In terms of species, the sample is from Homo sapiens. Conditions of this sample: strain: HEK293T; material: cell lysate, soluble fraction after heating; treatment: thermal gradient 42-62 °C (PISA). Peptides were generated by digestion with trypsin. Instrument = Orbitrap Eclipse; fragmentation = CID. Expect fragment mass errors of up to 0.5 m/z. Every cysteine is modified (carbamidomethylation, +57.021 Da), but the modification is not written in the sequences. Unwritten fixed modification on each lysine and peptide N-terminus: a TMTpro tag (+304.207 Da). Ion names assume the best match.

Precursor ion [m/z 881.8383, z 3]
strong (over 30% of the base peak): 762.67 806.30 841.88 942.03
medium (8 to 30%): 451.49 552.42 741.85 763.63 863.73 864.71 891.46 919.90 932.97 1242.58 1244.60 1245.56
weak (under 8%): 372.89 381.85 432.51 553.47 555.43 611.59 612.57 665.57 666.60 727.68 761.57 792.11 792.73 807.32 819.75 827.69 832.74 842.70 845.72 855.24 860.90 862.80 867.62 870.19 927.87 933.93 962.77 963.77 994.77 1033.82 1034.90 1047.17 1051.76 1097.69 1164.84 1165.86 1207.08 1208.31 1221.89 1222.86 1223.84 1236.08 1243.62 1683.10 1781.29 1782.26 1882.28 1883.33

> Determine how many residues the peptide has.
Peptide length = 18 residues.

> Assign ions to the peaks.
y1 +K: 451.49
y2 +T: 552.42
y3 +L: 665.57
y4 +P: 762.67
y5 +T: 863.73
y5²⁺: 432.51
y6 +V: 962.77
y7 +A: 1033.82
b5: 994.77
b6 +G: 1051.76
b7 +L: 1164.84
b8 +G: 1221.89
b8²⁺: 611.59
b10²⁺ +PY: 741.85
b11²⁺ +E: 806.30
b12²⁺ +A: 841.88
b13²⁺ +V: 891.46
b14 +T: 1882.28
y5-H2O: 845.72
b12-H2O²⁺: 832.74
b14-H2O²⁺ or b14-NH3²⁺: 932.97
y2 isotope: 553.47
y3 isotope: 666.60
y4 isotope: 763.63
y5 isotope: 864.71
y6 isotope: 963.77
y7 isotope: 1034.90
b8 isotope: 1222.86

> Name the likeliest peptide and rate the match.
1. LREQYGLGPYEAVTPLTK (secure)

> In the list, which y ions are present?
y1, y2, y3, y4, y5, y6 and y7.

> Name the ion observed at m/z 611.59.
Ion b8²⁺ is the peak at m/z 611.59: the first 8 residues (LREQYGLG), charge 2+.

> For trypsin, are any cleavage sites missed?
No cut occurred after R2, so the count is 1.

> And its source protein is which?
TP53-binding protein 1 (TP53BP1, Q12888), residues 1596 to 1613.